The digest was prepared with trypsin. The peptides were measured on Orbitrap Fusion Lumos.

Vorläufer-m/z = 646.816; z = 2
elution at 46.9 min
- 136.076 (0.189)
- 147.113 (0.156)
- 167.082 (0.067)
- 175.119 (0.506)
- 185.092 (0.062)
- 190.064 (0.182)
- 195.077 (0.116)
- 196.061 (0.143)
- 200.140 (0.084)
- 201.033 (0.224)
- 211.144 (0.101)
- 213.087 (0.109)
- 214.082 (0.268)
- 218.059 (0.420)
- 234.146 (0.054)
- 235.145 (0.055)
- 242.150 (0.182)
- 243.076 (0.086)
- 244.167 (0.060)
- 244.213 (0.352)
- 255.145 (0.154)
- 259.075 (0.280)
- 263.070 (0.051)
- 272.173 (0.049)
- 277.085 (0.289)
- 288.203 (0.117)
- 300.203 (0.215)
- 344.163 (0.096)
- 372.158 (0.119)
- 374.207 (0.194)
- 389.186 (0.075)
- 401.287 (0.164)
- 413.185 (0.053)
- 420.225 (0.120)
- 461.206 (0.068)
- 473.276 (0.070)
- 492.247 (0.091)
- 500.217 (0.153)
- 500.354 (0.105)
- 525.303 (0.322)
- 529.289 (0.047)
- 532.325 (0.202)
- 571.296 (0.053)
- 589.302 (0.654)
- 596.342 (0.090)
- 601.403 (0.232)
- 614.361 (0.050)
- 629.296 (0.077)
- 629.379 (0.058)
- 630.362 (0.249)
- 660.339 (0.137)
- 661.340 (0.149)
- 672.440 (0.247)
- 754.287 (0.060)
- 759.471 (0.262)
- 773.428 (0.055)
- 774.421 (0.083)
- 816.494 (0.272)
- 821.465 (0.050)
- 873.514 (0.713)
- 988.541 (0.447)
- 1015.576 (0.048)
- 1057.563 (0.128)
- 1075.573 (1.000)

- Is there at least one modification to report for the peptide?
  Yes. Reportable: carbamidomethylation on C2.

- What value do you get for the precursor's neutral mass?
  1291.617 Da, obtained as 2 × (m/z − 1.00728).

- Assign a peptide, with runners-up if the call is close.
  {"GC(cam)SDGGSATVLLR": "99%"}

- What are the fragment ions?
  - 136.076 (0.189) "?"
- 147.113 (0.156) "?"
- 167.082 (0.067) "?"
- 175.119 (0.506) "y1"
- 185.092 (0.062) "?"
- 190.064 (0.182) "a2"
- 195.077 (0.116) "?"
- 196.061 (0.143) "?"
- 200.140 (0.084) "?"
- 201.033 (0.224) "?"
- 211.144 (0.101) "?"
- 213.087 (0.109) "?"
- 214.082 (0.268) "?"
- 218.059 (0.420) "b2"
- 234.146 (0.054) "?"
- 235.145 (0.055) "?"
- 242.150 (0.182) "?"
- 243.076 (0.086) "?"
- 244.167 (0.060) "?"
- 244.213 (0.352) "?"
- 255.145 (0.154) "?"
- 259.075 (0.280) "?"
- 263.070 (0.051) "?"
- 272.173 (0.049) "?"
- 277.085 (0.289) "?"
- 288.203 (0.117) "y2"
- 300.203 (0.215) "?"
- 344.163 (0.096) "?"
- 372.158 (0.119) "?"
- 374.207 (0.194) "?"
- 389.186 (0.075) "?"
- 401.287 (0.164) "y3"
- 413.185 (0.053) "?"
- 420.225 (0.120) "?"
- 461.206 (0.068) "?"
- 473.276 (0.070) "?"
- 492.247 (0.091) "?"
- 500.217 (0.153) "?"
- 500.354 (0.105) "y4"
- 525.303 (0.322) "?"
- 529.289 (0.047) "y11-H2O²⁺"
- 532.325 (0.202) "?"
- 571.296 (0.053) "?"
- 589.302 (0.654) "?"
- 596.342 (0.090) "?"
- 601.403 (0.232) "y5"
- 614.361 (0.050) "?"
- 629.296 (0.077) "?"
- 629.379 (0.058) "?"
- 630.362 (0.249) "?"
- 660.339 (0.137) "?"
- 661.340 (0.149) "?"
- 672.440 (0.247) "y6"
- 754.287 (0.060) "?"
- 759.471 (0.262) "y7"
- 773.428 (0.055) "?"
- 774.421 (0.083) "?"
- 816.494 (0.272) "y8"
- 821.465 (0.050) "?"
- 873.514 (0.713) "y9"
- 988.541 (0.447) "y10"
- 1015.576 (0.048) "?"
- 1057.563 (0.128) "y11-H2O"
- 1075.573 (1.000) "y11"